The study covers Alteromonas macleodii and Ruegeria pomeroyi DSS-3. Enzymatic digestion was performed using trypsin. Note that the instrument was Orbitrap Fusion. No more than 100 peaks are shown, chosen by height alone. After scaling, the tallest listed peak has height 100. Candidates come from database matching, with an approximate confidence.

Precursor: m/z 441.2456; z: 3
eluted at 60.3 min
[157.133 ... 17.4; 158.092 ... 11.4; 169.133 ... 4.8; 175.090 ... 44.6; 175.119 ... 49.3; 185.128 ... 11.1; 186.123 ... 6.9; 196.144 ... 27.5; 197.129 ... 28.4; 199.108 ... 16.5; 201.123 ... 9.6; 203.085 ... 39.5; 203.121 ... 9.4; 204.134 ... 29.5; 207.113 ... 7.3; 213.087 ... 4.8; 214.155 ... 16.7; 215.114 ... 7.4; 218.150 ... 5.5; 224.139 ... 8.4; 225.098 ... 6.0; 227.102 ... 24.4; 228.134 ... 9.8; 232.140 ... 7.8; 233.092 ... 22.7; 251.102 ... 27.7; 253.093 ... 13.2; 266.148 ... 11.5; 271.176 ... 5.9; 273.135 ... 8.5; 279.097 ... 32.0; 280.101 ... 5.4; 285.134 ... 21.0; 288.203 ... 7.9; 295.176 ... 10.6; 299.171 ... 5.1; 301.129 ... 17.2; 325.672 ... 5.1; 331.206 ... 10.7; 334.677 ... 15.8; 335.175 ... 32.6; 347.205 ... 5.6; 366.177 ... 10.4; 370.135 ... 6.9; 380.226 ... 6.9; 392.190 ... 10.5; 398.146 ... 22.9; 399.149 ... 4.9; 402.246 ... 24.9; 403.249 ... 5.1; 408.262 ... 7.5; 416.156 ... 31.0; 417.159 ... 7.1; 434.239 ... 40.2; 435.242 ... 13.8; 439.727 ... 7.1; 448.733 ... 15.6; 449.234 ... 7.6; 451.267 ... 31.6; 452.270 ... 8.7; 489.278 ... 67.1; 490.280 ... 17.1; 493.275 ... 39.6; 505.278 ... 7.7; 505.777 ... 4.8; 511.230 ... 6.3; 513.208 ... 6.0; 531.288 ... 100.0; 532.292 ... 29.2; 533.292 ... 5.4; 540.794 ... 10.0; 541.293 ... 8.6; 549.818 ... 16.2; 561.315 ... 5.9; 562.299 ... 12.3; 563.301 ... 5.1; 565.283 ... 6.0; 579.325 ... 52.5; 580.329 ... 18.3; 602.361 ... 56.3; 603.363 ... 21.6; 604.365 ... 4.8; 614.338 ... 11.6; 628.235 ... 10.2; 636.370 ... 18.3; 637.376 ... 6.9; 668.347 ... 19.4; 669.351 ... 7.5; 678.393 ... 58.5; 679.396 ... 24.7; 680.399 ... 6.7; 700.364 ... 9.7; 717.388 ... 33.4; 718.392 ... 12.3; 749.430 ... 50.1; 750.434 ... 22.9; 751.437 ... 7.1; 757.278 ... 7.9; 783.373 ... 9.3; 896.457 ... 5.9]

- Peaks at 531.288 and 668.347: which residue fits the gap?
  Here the gap is 137.059, a match for histidine (H) with its residue mass of 137.059.

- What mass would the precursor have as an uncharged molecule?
  Neutral mass: 1320.715 Da; formula: (m/z − 1.00728) × 3.

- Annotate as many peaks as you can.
  y1 +R at 175.119, y3 +TA at 347.205, y4 +S at 434.239, y5 +P at 531.288, y5++ at 266.148, y6 +H at 668.347, y6++ at 334.677, y7 +D at 783.373, y7++ at 392.190, y8 +L at 896.457, y8++ at 448.733, y9++ +L at 505.278, y10++ +A at 540.794, y1-NH3 at 158.092, y6-H2O++ at 325.672, b2-H2O at 224.139, b3-H2O at 295.176, b4-H2O at 408.262, b6-H2O at 636.370, a2 at 214.155, int(LDH) at 366.177, y4 M+1 at 435.242, y8++ M+1 at 449.234, y9++ M+1 at 505.777, y5 M+1 at 532.292, y5 M+2 at 533.292, y10++ M+1 at 541.293, b6-H2O M+1 at 637.376, y6 M+1 at 669.351

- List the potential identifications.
  QIALLDHPSTAR (99%)
Probable second peptide in the scan: MAVQYLR, 2+, precursor 440.74. Ions: b2 at 203.085, y2 at 288.203, y3 at 451.267, y4 at 579.325, y5 at 678.393, y6 at 749.430